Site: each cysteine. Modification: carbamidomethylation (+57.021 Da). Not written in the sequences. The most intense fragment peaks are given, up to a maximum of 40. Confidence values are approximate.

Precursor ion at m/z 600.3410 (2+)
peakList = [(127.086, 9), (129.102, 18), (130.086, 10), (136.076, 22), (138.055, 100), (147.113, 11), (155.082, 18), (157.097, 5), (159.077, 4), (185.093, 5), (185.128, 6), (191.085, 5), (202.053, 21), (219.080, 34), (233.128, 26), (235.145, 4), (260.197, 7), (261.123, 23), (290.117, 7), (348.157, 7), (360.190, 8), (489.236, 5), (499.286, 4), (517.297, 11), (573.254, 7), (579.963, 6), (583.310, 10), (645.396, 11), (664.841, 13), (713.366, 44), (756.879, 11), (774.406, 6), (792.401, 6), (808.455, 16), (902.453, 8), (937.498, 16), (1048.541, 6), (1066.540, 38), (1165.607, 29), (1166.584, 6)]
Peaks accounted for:
mz,ion
147.113,y1 +K
774.406,y6
902.453,y7 +Q
185.128,b2 +IA
129.102,y1-H2O
130.086,y1-NH3
ID: IALQDQLDRK
Confidence: moderate
Precursor neutral mass: 1198.667 Da

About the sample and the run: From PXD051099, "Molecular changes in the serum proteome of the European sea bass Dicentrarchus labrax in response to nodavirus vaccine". The sample was sourced from Dicentrarchus labrax. The study characterises the serum proteome of European sea bass by shotgun proteomics and compares serum from fish vaccinated against red-spotted grouper nervous necrosis nodavirus (RGNNV) with serum from unvaccinated fish. Recorded for this sample: material: blood serum. Digestion protease: trypsin. These spectra were measured on Orbitrap Exploris 480.